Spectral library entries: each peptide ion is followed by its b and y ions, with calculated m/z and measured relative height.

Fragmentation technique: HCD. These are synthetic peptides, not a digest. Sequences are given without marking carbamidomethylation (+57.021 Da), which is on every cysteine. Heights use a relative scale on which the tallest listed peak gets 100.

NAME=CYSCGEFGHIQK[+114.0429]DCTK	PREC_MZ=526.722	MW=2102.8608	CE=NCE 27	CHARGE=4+
M/Z;height;Annotation
147.113;8;y1
248.160;2;y2
324.101;15;b2
381.857;2;y8 3+
383.182;2;y5 2+
408.191;8;y3
411.133;14;b3
449.887;9;y10 3+
503.753;2;y7 2+
523.218;12;y4
565.252;6;y13 3+
571.164;5;b4
572.282;20;y8 2+
594.263;5;y14 3+
600.793;39;y9 2+
628.185;15;b5
674.327;100;y10 2+
738.849;19;y11 2+
757.228;7;b6
765.356;8;y5
767.359;27;y12 2+
847.375;3;y13 2+
893.415;9;y6
1006.499;7;y7

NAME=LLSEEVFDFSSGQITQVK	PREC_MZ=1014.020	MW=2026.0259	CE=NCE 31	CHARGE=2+
M/Z;height;Annotation
147.113;19;y1
227.175;38;b2
246.181;15;y2
314.207;15;b3
374.240;18;y3
443.250;7;b4
475.287;67;y4
572.293;15;b5
588.372;24;y5
773.452;24;y7
860.484;36;y8
947.516;59;y9
1094.584;57;y10
1209.611;64;y11
1356.679;100;y12
1455.748;25;y13
1584.790;13;y14

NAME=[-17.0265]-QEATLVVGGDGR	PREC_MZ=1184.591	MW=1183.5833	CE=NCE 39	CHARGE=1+
M/Z;height;Annotation
175.119;14;y1
232.140;100;y2
241.082;2;b2
312.119;3;b3
347.167;6;y3
404.189;3;y4
413.167;30;b4
461.210;5;y5
526.251;22;b5
560.279;4;y6
625.319;13;b6
659.347;4;y7
724.388;1;b7
772.431;2;y8
873.479;2;y9
944.516;7;y10

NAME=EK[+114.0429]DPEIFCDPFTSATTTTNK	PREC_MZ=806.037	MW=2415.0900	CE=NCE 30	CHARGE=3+
M/Z;height;Annotation
147.113;6;y1
261.156;18;y2
362.203;16;y3
372.188;16;b2
413.701;3;b6 2+
463.251;21;y4
487.215;27;b3
564.299;24;y5
567.250;3;b8 2+
584.267;5;b4
584.796;52;y11 2+
624.764;3;b9 2+
642.309;8;y12 2+
665.346;49;y6
713.310;33;b5
722.325;3;y13 2+
736.384;43;y7
795.859;2;y14 2+
823.416;82;y8
826.394;73;b6
924.463;100;y9
965.449;3;y17 2+
973.463;32;b7
1071.532;36;y10
1133.493;10;b8
1168.584;94;y11
1248.520;21;b9
1283.611;24;y12
1443.642;9;y13

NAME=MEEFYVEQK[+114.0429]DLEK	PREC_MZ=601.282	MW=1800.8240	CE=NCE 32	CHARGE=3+
M/Z;height;Annotation
147.113;38;y1
261.090;64;b2
276.155;18;y2
389.239;13;y3
390.133;42;b3
504.266;39;y4
537.201;23;b4
551.791;9;y8 2+
633.322;8;y9 2+
700.265;18;b5
706.856;18;y10 2+
746.404;65;y5
874.463;49;y6
1003.505;100;y7
1102.574;57;y8
1265.637;20;y9